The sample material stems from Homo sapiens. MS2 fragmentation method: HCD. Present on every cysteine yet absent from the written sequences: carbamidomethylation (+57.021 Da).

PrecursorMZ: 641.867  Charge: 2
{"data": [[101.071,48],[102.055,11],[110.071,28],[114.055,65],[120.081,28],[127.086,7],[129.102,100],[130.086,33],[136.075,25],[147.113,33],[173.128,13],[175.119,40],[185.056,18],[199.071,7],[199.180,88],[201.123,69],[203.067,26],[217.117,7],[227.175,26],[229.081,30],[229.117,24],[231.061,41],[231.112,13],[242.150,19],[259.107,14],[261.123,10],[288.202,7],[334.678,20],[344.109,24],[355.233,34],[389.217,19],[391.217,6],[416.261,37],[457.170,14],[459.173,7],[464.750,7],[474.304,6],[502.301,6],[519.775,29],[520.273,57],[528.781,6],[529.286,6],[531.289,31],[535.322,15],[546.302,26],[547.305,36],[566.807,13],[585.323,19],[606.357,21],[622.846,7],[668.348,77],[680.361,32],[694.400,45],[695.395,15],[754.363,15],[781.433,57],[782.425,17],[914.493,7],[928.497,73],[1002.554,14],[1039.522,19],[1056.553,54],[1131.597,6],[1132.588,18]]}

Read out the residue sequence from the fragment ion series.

Neutral mass 1281.719 Da (precursor m/z 641.867, 2+).

y series, read from the C-terminus, beginning at water plus a proton (19.018):
y1 175.119: +156.101 = R
y2 288.202: +113.083 = L/I
y3 416.261: +128.059 = Q
y4 531.289: +115.028 = D
y5 668.348: +137.059 = H
y6 781.433: +113.085 = L/I
y7 928.497: +147.064 = F
y8 1056.553: +128.056 = Q
From the last y ion up to MH+: 226.17 = a mass that would fit L/I + L/I

The b ladder begins at 1.007 (a proton) and is read from the N-terminus:
b2 227.175: +226.168 = a mass that would fit L/I + L/I
b3 355.233: +128.058 = Q
b4 502.301: +147.068 = F

Together the steps give {226.168}QFLHDQLR, with each open stretch written as its mass. Any L could be I.

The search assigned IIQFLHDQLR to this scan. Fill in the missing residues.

226.168: II, 226.168 by calculation
The peptide's calculated mass is 1281.719 Da.

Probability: 99%
Interpreted peaks: Q immonium 101.071, H immonium 110.071, F immonium 120.081, y1 175.119, a2 199.180, b2 227.175, int. IQ 242.150, y2 288.202, y5(2+) 334.678, b3 355.233, int. IQF 389.217, y6(2+) 391.217, y3 416.261, y7(2+) 464.750, a4 474.304, b4 502.301, y8-H2O(2+) 519.775, y8-NH3(2+) 520.273, y8(2+) 528.781, y8(2+) iso1 529.286, y4 531.289, b9-NH3(2+) 546.302, y9(2+) 585.323, y5 668.348, y6 781.433, y7 928.497, y8-NH3 1039.522, y8 1056.553